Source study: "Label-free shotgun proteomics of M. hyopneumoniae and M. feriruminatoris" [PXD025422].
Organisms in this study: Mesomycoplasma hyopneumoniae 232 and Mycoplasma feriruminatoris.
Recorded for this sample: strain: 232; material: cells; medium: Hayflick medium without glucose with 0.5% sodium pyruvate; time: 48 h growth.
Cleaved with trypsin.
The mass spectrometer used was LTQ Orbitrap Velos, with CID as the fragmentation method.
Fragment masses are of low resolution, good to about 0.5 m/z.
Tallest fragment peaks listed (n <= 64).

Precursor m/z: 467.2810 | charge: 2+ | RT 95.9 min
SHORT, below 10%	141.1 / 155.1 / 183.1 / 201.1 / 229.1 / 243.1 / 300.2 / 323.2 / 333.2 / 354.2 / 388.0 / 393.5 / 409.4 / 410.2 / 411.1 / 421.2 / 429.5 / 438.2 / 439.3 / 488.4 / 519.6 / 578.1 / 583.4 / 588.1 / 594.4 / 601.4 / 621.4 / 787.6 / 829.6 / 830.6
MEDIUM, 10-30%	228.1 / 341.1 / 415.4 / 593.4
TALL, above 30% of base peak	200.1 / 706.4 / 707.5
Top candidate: NILFLWK [99%]
Elemental formula: C48H72N10O9
Error: -1.0 ppm
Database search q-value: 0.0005
Taxon: Mesomycoplasma hyopneumoniae
Order taken from the database: N1-I2, F4-L5, W6-K7
Identified fragments: y_2 +WK at 333.2; y_4 +FL at 593.4; y_5 +L at 706.4; b_2 +NI at 228.1; b_3 +L at 341.1; b_5 +FL at 601.4; a_2 at 200.1; y_4 13C at 594.4; y_5 13C at 707.5